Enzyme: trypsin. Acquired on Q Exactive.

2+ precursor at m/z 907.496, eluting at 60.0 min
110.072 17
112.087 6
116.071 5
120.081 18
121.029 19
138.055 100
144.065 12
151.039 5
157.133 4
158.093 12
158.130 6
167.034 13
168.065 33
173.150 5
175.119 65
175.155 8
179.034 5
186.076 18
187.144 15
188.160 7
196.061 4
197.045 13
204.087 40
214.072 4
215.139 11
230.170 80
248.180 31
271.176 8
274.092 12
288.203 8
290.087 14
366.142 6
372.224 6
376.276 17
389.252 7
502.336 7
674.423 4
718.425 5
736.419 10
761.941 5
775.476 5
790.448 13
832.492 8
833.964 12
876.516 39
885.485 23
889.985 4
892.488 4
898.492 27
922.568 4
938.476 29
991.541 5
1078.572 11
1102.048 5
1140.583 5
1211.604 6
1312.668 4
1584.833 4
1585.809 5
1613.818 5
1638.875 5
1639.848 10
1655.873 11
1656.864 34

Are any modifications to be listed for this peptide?
Yes, it bears a TMT 6/10/11-plex tag on K5.

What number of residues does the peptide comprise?
15 residues.

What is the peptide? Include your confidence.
{"FSGSK(+229.16)SDTTATLTIR": 0.99}

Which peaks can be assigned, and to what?
112.087 = imm(R-NH3), 120.081 = imm(F), 158.093 = y1-NH3, 175.119 = y1, 230.170 = cleaved tag, 271.176 = y2-NH3, 288.203 = y2, 372.224 = y3-NH3, 389.252 = y3, 502.336 = y4, 674.423 = y6, 718.425 = y11(2+), 736.419 = b5, 761.941 = y12(2+), 775.476 = y7, 790.448 = y13(2+), 833.964 = y14(2+), 876.516 = y8, 898.492 = precursor-H2O(2+), 938.476 = b7, 991.541 = y9, 1078.572 = y10, 1140.583 = b9, 1211.604 = b10, 1312.668 = b11, 1639.848 = b14

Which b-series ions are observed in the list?
b5, b7, b9, b10, b11 and b14.